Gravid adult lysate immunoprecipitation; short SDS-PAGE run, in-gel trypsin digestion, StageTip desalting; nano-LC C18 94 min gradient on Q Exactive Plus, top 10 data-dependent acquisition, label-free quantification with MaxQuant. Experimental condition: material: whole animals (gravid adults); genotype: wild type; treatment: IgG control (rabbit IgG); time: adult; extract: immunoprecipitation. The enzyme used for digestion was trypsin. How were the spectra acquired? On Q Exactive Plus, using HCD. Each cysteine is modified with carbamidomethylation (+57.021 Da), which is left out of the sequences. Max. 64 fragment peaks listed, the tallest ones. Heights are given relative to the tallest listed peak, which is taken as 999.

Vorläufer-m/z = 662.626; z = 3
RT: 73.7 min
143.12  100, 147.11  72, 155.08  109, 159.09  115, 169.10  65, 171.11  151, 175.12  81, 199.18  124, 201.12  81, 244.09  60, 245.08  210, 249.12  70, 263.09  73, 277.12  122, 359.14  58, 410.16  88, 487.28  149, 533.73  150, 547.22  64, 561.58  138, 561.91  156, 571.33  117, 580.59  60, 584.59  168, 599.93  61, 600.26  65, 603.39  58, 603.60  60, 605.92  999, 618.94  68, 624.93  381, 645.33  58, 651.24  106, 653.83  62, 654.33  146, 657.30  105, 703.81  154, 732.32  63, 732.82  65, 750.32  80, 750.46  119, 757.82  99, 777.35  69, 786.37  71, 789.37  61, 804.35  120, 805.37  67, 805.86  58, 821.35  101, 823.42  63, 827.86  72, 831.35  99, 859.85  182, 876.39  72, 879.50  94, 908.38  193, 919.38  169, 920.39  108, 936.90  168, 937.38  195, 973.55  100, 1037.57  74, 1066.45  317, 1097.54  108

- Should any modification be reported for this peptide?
  Yes, record oxidation on M5.

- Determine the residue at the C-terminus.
  The residue is aspartate (D).

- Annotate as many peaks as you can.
  y2 (263.09) | y3 (410.16) | y4 (547.22) | y6 (804.35) | y7 (919.38) | y8 (1066.45) | y8 2+ (533.73) | y12 2+ (757.82) | y13 2+ (831.35) | y14 2+ (859.85) | y15 2+ (908.38) | y15 3+ (605.92) | y16 2+ (936.90) | y16 3+ (624.93) | b2 (171.11) | b8 (821.35) | y2-H2O (245.08) | a2 (143.12) | internal GPGM(ox) (359.14) | internal PGM(ox)GEY (651.24)

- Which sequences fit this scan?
  LGPGM(ox)GEYVFDKEHFED, secure, 99%